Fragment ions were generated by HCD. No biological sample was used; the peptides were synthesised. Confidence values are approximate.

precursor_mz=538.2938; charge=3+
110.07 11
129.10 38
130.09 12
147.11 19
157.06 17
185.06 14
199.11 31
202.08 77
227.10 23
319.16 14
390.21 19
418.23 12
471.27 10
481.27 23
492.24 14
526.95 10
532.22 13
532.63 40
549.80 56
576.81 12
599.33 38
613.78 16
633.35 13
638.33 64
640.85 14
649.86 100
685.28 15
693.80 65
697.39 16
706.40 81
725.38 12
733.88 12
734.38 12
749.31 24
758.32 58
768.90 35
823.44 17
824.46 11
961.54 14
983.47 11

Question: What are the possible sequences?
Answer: SNLTVHHRIHVGDK
Assignment confidence: almost certain, 99%

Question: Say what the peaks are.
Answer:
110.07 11 immonium H
129.10 38 y1-H2O
130.09 12 y1-NH3
147.11 19 y1
157.06 17 unassigned
185.06 14 b2-NH3
199.11 31 unassigned
202.08 77 b2
227.10 23 unassigned
319.16 14 y3
390.21 19 unassigned
418.23 12 y4
471.27 10 y12(3+)
481.27 23 y8(2+)
492.24 14 unassigned
526.95 10 unassigned
532.22 13 unassigned
532.63 40 unassigned
549.80 56 y9(2+)
576.81 12 unassigned
599.33 38 y10(2+)
613.78 16 unassigned
633.35 13 unassigned
638.33 64 unassigned
640.85 14 y11-H2O(2+)
649.86 100 y11(2+)
685.28 15 unassigned
693.80 65 unassigned
697.39 16 y12-H2O(2+)
706.40 81 y12(2+)
725.38 12 b13-NH3(2+)
733.88 12 b13(2+)
734.38 12 b13(2+) M+1
749.31 24 unassigned
758.32 58 unassigned
768.90 35 unassigned
823.44 17 unassigned
824.46 11 unassigned
961.54 14 y8
983.47 11 unassigned